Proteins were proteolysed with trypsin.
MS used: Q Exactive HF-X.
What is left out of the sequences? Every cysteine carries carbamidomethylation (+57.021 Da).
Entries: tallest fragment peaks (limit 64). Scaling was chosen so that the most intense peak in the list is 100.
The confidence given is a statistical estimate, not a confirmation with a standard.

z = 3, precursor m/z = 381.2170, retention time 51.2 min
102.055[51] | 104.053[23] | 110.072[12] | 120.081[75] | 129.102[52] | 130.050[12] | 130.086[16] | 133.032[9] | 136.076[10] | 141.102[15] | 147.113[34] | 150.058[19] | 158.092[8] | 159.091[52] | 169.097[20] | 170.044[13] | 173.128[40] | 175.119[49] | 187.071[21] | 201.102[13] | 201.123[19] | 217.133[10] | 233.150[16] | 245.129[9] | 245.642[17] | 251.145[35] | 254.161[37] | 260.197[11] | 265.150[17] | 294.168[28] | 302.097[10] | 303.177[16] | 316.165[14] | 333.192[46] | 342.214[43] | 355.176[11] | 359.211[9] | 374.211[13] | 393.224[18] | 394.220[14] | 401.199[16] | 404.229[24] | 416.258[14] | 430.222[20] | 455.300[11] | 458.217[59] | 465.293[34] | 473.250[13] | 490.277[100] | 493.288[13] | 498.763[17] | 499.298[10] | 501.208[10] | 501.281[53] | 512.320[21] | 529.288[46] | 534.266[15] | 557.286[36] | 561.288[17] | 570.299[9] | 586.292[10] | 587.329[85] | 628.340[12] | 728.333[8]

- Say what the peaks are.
  147.113 y1 +K | 333.192 y2 +W | 404.229 y3 +A | 501.281 y4 +P | 251.145 y4²⁺ | 342.214 b4 | 455.300 b5 +L | 512.320 b6 +G | 129.102 y1-H2O | 130.086 y1-NH3 | 316.165 y2-NH3 | 498.763 y10-NH3²⁺ | 355.176 int PAW | 102.055 E immonium | 159.091 W immonium

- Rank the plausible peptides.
  KAAALGEPAWK 99%

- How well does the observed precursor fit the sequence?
  Calc. m/z 381.2170, error 0.0 ppm.

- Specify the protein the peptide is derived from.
  Actin-modulator (DPMN_005511, A0A9D4MQI3, Dreissena polymorpha), residues 92 to 102; it is shared, with other genes numbering 1.

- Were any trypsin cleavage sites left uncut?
  1, on the C-terminal side of K1.

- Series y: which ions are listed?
  y1, y2, y3 and y4.